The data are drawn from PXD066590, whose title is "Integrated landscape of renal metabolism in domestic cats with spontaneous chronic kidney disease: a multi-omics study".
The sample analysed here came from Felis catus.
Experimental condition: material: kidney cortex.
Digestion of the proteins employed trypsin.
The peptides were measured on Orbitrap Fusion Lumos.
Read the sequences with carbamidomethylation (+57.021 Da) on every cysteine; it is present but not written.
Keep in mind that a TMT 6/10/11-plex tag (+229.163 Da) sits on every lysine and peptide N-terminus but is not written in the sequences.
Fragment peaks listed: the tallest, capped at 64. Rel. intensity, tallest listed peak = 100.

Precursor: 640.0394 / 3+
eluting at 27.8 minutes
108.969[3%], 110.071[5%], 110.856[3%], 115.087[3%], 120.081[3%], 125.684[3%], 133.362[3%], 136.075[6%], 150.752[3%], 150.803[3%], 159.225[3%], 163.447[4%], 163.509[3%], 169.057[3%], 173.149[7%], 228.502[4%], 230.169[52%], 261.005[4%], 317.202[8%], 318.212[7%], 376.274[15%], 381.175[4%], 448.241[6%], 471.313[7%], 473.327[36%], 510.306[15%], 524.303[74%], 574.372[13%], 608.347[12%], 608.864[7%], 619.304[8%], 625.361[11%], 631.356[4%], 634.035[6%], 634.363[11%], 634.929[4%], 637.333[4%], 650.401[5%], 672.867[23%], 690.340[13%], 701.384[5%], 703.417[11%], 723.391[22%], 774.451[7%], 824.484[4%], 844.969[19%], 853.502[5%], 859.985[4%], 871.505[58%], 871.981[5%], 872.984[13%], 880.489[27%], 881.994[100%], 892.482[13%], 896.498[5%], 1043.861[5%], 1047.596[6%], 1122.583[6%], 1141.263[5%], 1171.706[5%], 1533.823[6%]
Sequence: SMGNAKPAETPK, very high, 99%
Calculated monoisotopic mass: 1917.0962 Da
Error: +0.1 ppm
Share of listed intensity explained: 53%
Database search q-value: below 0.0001
Protein match: Myosin light chain kinase, smooth muscle (MYLK, A0ABI7XV90)
Protein's organism: Felis catus
Precursor neutral mass: 1917.096 Da
Stretches of unproven order: G3-N4
Peak annotations:
230.169: tag ion
317.202: b(1)
376.274: y(1)
448.241: b(2)
473.327: y(2)
524.303: b(6)++
574.372: y(3)
608.347: b(8)++
619.304: b(4)
634.035: precursor-H2O+++
634.363: precursor-NH3+++
650.401: y(8)++
672.867: b(9)++
690.340: b(5)
703.417: y(4)
723.391: b(10)++
774.451: y(5)
853.502: y(6)-H2O
871.505: y(6)
1047.596: b(6)